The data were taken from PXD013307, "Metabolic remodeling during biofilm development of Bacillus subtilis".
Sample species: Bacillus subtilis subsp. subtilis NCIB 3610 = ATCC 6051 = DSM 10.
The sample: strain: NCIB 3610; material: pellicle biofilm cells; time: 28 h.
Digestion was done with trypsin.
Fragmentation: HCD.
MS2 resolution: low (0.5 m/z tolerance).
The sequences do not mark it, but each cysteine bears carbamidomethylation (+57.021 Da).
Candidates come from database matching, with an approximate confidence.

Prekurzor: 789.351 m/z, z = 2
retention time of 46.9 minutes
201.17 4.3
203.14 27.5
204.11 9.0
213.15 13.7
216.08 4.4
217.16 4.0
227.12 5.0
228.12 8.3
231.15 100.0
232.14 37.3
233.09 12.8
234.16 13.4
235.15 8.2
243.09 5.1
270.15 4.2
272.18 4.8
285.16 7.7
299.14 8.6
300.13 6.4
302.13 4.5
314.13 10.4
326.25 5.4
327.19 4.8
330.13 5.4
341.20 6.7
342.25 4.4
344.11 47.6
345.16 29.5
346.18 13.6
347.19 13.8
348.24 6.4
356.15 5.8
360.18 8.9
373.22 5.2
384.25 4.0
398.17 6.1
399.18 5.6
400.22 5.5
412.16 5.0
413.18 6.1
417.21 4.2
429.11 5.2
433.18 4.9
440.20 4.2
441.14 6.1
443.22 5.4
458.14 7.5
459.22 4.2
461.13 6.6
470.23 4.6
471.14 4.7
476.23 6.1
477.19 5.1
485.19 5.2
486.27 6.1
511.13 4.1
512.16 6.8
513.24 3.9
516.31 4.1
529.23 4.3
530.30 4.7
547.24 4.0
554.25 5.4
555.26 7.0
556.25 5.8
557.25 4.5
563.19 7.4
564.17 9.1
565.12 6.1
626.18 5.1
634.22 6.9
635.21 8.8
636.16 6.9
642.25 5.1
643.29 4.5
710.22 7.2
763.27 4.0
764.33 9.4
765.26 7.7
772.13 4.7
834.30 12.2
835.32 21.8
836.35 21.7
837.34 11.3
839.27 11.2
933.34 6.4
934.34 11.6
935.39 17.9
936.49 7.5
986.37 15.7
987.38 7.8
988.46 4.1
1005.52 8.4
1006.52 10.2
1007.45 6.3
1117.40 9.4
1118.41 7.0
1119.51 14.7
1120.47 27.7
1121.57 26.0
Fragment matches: {"228.12": "y2-H2O", "314.13": "b3", "330.13": "y3-NH3", "347.19": "y3", "433.18": "a4", "458.14": "y4-H2O", "461.13": "b4", "476.23": "y4", "529.23": "y5-H2O", "547.24": "y5", "564.17": "a5", "710.22": "y6", "839.27": "y7", "986.37": "y8", "987.38": "y8 isotope", "1117.40": "y9", "1118.41": "y9 isotope"}
What it could be: {"TPDFMFEYAETAR": "90%"}
Mods: none
Chemical formula: C71H100N16O23S
Intensity explained: 14%
Bonds covered: 8 of 12
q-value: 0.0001
Protein match: N5-carboxyaminoimidazole ribonucleotide mutase (purE, P12044)
Location: 42-54
Species: Bacillus subtilis
Neutral mass: 1576.687 Da
Stretches of unproven order: T1-D3, T11-R13